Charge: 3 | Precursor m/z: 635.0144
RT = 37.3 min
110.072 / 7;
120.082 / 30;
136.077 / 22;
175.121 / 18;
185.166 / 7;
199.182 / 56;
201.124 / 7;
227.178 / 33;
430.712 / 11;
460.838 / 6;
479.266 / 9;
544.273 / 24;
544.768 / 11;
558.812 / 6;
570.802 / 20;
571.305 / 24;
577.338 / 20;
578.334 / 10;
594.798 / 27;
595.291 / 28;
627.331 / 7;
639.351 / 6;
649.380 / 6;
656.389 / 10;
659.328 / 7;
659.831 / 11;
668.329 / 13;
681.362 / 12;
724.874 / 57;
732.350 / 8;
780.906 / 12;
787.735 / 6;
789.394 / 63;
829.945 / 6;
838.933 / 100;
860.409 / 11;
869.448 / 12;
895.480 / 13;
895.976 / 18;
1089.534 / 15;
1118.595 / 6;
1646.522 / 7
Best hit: LLVESMNAFLEPIRDR
Assignment confidence: 99%
Modified residues: none; Explained intensity: 55%; Cleavages seen: 9 of 15; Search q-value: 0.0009; Stretches of unproven order: M6-N7, A8-L10, P12-D15
Fragment annotation: y14++ at 838.933, y13++ at 789.394, y12++ at 724.874, a2+ at 199.182, b2+ at 227.178, imm(F) at 120.082, y1+ at 175.121, y15++ isotope at 895.976, y15++ at 895.480, y11++ at 681.362, y5+ at 656.389, y9++ at 558.812, b10+ at 1118.595, y5-NH3+ at 639.351
Likely also present: DIIHVAYGYGLFTGGLGAHYGAER, charge 4, m/z 635.07; its peaks: b4+ at 479.266, b5+ at 578.334, y5+ at 595.291, y6+ at 732.350, y8+ at 860.409

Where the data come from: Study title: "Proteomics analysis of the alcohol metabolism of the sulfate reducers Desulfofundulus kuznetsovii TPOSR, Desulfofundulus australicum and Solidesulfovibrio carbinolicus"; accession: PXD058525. Experimental condition: material: cells; genotype: wild type; treatment: electron donor: ethanol; dose: 20 mM; medium: sulfate basal medium with cobalt and vitamin B12; time: mid-exponential phase. The digest was prepared with trypsin. Mass spectrometer Orbitrap Exploris 480, fragmentation HCD.